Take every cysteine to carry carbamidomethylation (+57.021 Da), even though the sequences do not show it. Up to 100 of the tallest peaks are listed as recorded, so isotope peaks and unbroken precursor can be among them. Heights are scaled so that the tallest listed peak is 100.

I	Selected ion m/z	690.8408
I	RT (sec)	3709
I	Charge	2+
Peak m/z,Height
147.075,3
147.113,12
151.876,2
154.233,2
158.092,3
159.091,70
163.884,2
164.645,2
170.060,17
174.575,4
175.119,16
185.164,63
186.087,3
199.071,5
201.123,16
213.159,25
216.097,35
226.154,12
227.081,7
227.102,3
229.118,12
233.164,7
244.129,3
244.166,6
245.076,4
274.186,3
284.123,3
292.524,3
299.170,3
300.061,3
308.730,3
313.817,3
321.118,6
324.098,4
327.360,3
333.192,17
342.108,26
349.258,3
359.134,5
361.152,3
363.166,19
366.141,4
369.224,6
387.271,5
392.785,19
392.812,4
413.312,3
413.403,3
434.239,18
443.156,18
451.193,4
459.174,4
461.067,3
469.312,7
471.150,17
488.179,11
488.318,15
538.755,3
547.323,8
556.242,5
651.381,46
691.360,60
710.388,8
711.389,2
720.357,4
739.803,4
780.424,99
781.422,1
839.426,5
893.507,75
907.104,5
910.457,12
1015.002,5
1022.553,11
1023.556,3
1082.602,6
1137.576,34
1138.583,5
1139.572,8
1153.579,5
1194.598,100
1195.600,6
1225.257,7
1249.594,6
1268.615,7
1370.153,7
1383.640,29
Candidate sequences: {"WGDEIEYTLVR": "99%"}
Modified residues: none
Matched intensity: 44%
Source protein: Glutamate--cysteine ligase (A0A3Q0KCJ1)
Residues: 47-57
Neutral mass: 1379.667 Da
Residues the ladder does not order: none
Interpreted peaks:
  1194.598 y10
  780.424 y6
  893.507 y7
  159.091 immonium W
  651.381 y5
  1137.576 y9
  175.119 y1
  488.318 y4
  1022.553 y8
  488.179 b4
  1195.600 y10 isotope
  359.134 b3
  1138.583 y9 isotope
  387.271 y3
  245.076 internal-DE
  274.186 y2
  1023.556 y8 isotope
  158.092 y1-17
  781.422 y6 isotope
Likely co-fragmented peptide: IVSQFIDDDKAEYITWK, 3+, precursor 691.01. Ions: y1 147.113, b2 213.159, y2 333.192, y3 434.239, y4 547.323, y5 710.388, y6 839.426, y10 1268.615, y11 1383.640

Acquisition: Biological source: Schistosoma mansoni. The digestion used trypsin. Which instrument? Q Exactive HF.